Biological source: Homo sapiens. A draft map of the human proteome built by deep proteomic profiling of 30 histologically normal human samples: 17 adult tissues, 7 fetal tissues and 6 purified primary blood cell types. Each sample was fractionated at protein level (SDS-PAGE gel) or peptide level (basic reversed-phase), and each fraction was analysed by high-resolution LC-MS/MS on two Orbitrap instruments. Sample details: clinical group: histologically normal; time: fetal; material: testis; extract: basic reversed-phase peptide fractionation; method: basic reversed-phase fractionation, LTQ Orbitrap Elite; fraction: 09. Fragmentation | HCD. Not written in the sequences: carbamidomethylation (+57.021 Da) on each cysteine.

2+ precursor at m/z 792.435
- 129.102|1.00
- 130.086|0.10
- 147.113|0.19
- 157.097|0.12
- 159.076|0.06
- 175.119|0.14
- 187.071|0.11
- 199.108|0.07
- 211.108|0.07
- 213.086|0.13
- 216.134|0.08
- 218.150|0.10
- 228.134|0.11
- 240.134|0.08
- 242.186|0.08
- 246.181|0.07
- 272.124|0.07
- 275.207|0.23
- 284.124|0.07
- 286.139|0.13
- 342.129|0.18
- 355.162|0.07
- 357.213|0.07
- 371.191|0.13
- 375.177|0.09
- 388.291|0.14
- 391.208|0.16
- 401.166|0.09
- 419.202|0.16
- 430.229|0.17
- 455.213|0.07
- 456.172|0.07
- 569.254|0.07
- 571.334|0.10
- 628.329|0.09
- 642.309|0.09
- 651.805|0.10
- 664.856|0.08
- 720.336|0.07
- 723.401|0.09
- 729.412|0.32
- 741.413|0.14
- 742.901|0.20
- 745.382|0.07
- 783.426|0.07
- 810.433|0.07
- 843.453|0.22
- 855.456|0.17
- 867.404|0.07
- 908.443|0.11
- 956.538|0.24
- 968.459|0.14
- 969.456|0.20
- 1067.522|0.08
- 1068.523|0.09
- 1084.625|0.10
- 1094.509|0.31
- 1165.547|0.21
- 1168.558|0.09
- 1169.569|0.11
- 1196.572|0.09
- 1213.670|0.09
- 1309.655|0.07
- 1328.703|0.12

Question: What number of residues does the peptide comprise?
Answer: Residue count: 14.

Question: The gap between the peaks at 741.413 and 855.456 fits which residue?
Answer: The observed gap, 114.043, agrees with the residue mass of asparagine (N), 114.043.

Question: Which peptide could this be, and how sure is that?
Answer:
- VGVDEKLNPEDIKK, probability 99%

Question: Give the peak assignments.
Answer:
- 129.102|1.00 a2
- 130.086|0.10 y1-NH3
- 147.113|0.19 y1
- 157.097|0.12 b2
- 159.076|0.06 ?
- 175.119|0.14 ?
- 187.071|0.11 ?
- 199.108|0.07 ?
- 211.108|0.07 ?
- 213.086|0.13 ?
- 216.134|0.08 ?
- 218.150|0.10 ?
- 228.134|0.11 int. LN
- 240.134|0.08 ?
- 242.186|0.08 int. KL
- 246.181|0.07 ?
- 272.124|0.07 int. GVD
- 275.207|0.23 y2
- 284.124|0.07 ?
- 286.139|0.13 ?
- 342.129|0.18 int. PED
- 355.162|0.07 ?
- 357.213|0.07 int. DIK
- 371.191|0.13 b4
- 375.177|0.09 ?
- 388.291|0.14 y3
- 391.208|0.16 ?
- 401.166|0.09 int. GVDE
- 419.202|0.16 ?
- 430.229|0.17 ?
- 455.213|0.07 int. PEDI
- 456.172|0.07 int. NPED
- 569.254|0.07 ?
- 571.334|0.10 ?
- 628.329|0.09 b6
- 642.309|0.09 ?
- 651.805|0.10 ?
- 664.856|0.08 y11++
- 720.336|0.07 ?
- 723.401|0.09 b7-H2O
- 729.412|0.32 y6
- 741.413|0.14 b7
- 742.901|0.20 y13++
- 745.382|0.07 ?
- 783.426|0.07 p-H2O++
- 810.433|0.07 ?
- 843.453|0.22 y7
- 855.456|0.17 b8
- 867.404|0.07 ?
- 908.443|0.11 ?
- 956.538|0.24 y8
- 968.459|0.14 ?
- 969.456|0.20 ?
- 1067.522|0.08 ?
- 1068.523|0.09 ?
- 1084.625|0.10 y9
- 1094.509|0.31 ?
- 1165.547|0.21 ?
- 1168.558|0.09 ?
- 1169.569|0.11 ?
- 1196.572|0.09 b11
- 1213.670|0.09 y10
- 1309.655|0.07 b12
- 1328.703|0.12 y11

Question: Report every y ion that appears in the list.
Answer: y1, y2, y3, y6, y7, y8, y9, y10, y11 and y13.

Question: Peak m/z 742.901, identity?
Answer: Ion y13++ is the peak at m/z 742.901: the last 13 residues (GVDEKLNPEDIKK), charge 2+.